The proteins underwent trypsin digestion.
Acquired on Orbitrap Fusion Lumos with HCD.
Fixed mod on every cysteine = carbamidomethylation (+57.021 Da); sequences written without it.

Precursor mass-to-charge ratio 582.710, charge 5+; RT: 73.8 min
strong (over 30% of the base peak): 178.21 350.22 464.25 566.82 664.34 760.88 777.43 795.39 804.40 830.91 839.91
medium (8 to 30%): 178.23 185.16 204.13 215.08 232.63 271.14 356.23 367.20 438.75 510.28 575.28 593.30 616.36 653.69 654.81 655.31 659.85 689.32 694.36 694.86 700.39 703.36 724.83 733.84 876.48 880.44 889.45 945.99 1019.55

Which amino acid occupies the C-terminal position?
Lysine, K.

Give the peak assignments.
| m/z | ion |
|---|---|
| 204.13 | y2 |
| 367.20 | y3 |
| 464.25 | y4 |
| 232.63 | y4²⁺ |
| 593.30 | y5 |
| 664.34 | y6 |
| 1019.55 | y8 |
| 510.28 | y8²⁺ |
| 566.82 | y9²⁺ |
| 616.36 | y10²⁺ |
| 350.22 | b3 |
| 659.85 | b12²⁺ |
| 703.36 | b13²⁺ |
| 760.88 | b14²⁺ |
| 804.40 | b15²⁺ |
| 839.91 | b16²⁺ |
| 889.45 | b17²⁺ |
| 945.99 | b18²⁺ |
| 575.28 | y5-H2O |
| 694.36 | b13-H2O²⁺ |
| 694.86 | b13-NH3²⁺ |
| 795.39 | b15-H2O²⁺ |
| 830.91 | b16-H2O²⁺ |
| 880.44 | b17-H2O²⁺ |
| 185.16 | a2 |
| 356.23 | internal LK[GG] |

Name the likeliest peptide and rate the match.
VIHLSNLPHSGYSDSAVLK[GG]LAEPYGK
Reliability: firm, 99%

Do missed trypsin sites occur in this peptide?
Zero.

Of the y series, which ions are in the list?
y2, y3, y4, y5, y6, y8, y9 and y10.